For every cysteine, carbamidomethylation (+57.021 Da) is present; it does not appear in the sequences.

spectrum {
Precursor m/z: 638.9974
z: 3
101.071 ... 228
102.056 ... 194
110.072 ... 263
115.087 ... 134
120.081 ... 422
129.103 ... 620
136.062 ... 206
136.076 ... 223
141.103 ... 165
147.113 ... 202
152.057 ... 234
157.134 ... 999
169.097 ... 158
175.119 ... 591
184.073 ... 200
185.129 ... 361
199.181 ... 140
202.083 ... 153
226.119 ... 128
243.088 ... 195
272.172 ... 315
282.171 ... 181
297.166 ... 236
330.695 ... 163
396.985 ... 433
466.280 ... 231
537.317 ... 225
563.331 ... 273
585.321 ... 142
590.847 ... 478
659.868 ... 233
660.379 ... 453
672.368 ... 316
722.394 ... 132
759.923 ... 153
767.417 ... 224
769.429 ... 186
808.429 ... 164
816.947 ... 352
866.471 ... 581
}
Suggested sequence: ALNSIVRQS[Phospho]PPPITGER - strong, 85%
Modified residues: phosphorylation on S9
Calculated monoisotopic mass: 1913.9724 Da
Error: -1.1 ppm
Matched intensity: 37%
Bond coverage: 5 of 16
Protein: CBM21 domain-containing protein (NCU08779, U9W3Q8)
Location: 86-102
Specificity: one end was not made by the enzyme
Interpreted peaks: Q immonium 101.071, E immonium 102.056, a2 157.134, y1 175.119, b2 185.129, y12-H3PO4++ 659.868, y6 672.368, y14-H3PO4++ 759.923, y7 769.429, y15-H3PO4++ 816.947, y8 866.471

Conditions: The biological material was derived from Neurospora crassa. Digested with trypsin. Acquired on Q Exactive.